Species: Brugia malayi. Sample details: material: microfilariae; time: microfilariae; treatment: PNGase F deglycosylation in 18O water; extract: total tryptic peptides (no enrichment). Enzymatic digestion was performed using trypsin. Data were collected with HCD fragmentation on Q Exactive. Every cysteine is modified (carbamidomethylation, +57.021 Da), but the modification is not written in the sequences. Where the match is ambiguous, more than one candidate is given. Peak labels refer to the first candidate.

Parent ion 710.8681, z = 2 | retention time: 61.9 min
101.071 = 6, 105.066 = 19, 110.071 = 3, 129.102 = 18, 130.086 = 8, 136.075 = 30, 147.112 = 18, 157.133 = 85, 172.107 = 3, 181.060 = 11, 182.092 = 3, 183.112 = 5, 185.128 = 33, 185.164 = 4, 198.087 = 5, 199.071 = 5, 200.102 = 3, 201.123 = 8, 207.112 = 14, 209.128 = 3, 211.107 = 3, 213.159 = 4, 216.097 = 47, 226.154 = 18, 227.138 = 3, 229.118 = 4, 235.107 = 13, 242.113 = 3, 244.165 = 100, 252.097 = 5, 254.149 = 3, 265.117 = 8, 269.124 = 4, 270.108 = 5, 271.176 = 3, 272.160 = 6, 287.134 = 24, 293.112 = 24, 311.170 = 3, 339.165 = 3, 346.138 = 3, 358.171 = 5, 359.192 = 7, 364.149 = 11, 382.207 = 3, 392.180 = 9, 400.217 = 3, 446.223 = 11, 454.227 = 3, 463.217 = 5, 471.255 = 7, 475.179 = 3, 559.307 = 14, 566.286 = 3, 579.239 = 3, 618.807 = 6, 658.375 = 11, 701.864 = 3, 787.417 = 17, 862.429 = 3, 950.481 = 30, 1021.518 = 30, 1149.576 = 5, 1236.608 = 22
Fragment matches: 147.11 y1 +K; 244.17 y2 +P; 359.19 y3 +D; 446.22 y4 +S; 559.31 y5 +L; 658.38 y6 +V; 787.42 y7 +E; 950.48 y8 +Y; 1021.52 y9 +A; 1149.58 y10 +Q; 1236.61 y11 +S; 618.81 y11++; 185.13 b2 +AI; 272.16 b3 +S; 400.22 b4 +Q; 471.26 b5 +A; 862.43 b8 +YEV; 129.10 y1-H2O; 130.09 y1-NH3; 226.15 y2-H2O; 227.14 y2-NH3; 566.29 y10-H2O++; 254.15 b3-H2O; 382.21 b4-H2O; 454.23 b5-NH3; 157.13 a2; 701.86 parent-H2O++; 172.11 QA-CO internal; 183.11 IS-H2O internal; 185.16 VL-CO internal; 198.09 SQ-H2O internal; 200.10 QA internal; 201.12 IS internal; 207.11 AY-CO internal; 211.11 EV-H2O internal; 213.16 VL internal; 216.10 SQ internal; 229.12 EV internal; 235.11 AY internal; 265.12 YE-CO internal; 269.12 SQA-H2O internal; 287.13 SQA internal; 293.11 YE internal; 346.14 AYE-H2O internal; 364.15 AYE internal; 392.18 YEV internal; 463.22 AYEV internal; 101.07 immonium Q; 136.08 immonium Y
Best match: AISQAYEVLSDPK, 99%
Calculated mass: 1419.7246 Da | Precursor mass error: -2.0 ppm | Bond coverage: 11 of 12 | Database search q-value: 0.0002 | Source protein: BMA-DNJ-12 (bma-dnj-12, A0A0K0JCH0) | Protein positions: 47-59 | Taxon: Brugia malayi | Order not fixed by the main ion series: A1-I2